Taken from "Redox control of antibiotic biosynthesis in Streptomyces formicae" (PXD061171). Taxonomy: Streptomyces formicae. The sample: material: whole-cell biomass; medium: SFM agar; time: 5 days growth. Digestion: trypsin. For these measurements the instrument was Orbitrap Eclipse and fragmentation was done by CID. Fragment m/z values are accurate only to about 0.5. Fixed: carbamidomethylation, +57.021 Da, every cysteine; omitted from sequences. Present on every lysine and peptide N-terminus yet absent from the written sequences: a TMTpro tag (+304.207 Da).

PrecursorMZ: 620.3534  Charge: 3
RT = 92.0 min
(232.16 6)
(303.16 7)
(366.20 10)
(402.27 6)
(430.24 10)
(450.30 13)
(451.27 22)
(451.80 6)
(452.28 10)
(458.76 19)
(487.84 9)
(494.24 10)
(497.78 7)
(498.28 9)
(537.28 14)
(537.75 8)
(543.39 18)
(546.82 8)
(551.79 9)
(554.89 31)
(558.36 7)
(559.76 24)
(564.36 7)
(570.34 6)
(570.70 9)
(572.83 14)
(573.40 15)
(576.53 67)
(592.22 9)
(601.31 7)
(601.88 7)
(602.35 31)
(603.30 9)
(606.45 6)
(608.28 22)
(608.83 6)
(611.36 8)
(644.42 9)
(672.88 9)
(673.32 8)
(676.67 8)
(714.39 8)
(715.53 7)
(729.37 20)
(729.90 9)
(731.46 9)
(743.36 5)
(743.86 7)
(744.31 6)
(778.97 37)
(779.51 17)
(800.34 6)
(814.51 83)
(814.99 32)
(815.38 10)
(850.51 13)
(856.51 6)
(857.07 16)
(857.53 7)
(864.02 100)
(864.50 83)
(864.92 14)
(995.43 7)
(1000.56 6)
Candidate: ALLEQGADIEIVAVN (confidence 0.90)
Precursor error: +0.6 ppm; Matched intensity: 37%; Bond coverage: 11 of 14; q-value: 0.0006
Peak identities: 232.16 (y2+), 303.16 (y3+), 402.27 (y4+), 494.24 (b7++), 498.28 (y5-NH3+), 551.79 (b8++), 602.35 (b3+), 603.30 (b3+ iso1), 608.28 (b9++), 644.42 (y6+), 672.88 (b10++), 729.37 (b11++), 731.46 (b4+), 778.97 (b12++), 814.51 (b13++), 864.02 (b14++), 1000.56 (y10+)